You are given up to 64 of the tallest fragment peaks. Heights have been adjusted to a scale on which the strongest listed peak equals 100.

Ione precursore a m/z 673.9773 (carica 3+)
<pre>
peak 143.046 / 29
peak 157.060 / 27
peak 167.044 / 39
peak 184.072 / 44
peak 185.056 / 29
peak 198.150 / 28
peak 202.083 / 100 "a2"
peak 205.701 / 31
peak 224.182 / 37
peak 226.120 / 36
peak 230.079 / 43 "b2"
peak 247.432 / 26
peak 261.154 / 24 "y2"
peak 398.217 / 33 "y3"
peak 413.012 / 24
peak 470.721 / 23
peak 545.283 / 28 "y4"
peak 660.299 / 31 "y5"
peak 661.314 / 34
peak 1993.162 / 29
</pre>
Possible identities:
- NDPDRYPQSSTVDFHNK - 0.90
Monoisotopic mass: 2018.9082 Da
Residues the ladder does not order: N1-D2, P3-V12, N16-K17

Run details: Taxonomy: Sordaria macrospora. Conditions of this sample: material: mycelium, biotin affinity-enriched proteins; medium: Biomalt maize medium. For digestion, trypsin was used. The instrument in this experiment was Q Exactive HF. Processing: isotope clusters collapsed and converted to charge 1; other peaks left as measured.